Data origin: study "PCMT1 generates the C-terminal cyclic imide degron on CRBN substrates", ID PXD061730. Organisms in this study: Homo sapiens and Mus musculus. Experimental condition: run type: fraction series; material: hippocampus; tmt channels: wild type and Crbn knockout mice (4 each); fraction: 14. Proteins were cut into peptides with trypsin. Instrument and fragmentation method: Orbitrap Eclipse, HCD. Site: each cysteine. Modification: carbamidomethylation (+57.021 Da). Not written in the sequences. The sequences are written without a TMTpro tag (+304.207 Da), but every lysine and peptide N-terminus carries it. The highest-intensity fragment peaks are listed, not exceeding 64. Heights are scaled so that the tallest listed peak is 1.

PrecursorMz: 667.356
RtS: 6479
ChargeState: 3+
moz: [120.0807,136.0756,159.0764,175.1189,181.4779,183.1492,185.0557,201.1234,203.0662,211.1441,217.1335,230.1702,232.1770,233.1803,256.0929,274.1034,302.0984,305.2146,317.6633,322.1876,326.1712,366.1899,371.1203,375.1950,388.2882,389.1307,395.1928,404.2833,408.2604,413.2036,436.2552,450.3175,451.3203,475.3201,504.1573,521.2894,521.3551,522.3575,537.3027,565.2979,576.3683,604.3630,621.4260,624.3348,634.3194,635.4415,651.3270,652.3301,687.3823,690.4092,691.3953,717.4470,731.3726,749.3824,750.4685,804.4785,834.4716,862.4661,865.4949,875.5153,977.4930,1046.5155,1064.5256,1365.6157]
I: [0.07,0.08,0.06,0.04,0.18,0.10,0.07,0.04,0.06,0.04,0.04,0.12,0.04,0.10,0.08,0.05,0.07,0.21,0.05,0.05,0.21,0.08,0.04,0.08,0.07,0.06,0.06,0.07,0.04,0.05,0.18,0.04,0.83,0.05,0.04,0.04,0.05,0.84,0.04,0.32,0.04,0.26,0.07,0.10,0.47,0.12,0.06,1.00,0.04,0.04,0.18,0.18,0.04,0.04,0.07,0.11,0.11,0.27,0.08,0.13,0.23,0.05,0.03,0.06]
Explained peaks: 451.3203: y1 | 522.3575: y2 | 635.4415: y3 | 750.4685: y4 | 865.4949: y5 | 436.2552: b1 | 565.2979: b2 | 652.3301: b3 | 749.3824: b4 | 862.4661: b5 | 977.4930: b6 | 1064.5256: b7 | 1365.6157: b10 | 634.3194: b3-H2O | 731.3726: b4-H2O | 1046.5155: b7-H2O | 408.2604: a1 | 537.3027: a2 | 624.3348: a3 | 834.4716: a5 | 159.0764: SA internal | 183.1492: PI-CO internal | 185.0557: DS-H2O internal | 203.0662: DS internal | 211.1441: PI internal | 256.0929: DSA-H2O internal | 274.1034: DSA internal | 302.0984: ADD internal | 326.1712: PID internal | 389.1307: DSAD internal | 413.2036: SPID internal | 305.2146: intact tag
Possible identities: {"MESPIDSADDLAK": "high, 99%"}
Elemental formula: C73[13C]14H144N16[15N]4O30S; Calculated mass: 1999.0429 Da; Explained intensity: 70%
Apparently also in the isolation window: SEIGIAMGSGTAVAK (3+, m/z 667.38): 521.2894: b2 | 621.4260: y3 | 691.3953: b4 | 804.4785: b5 | 875.5153: b6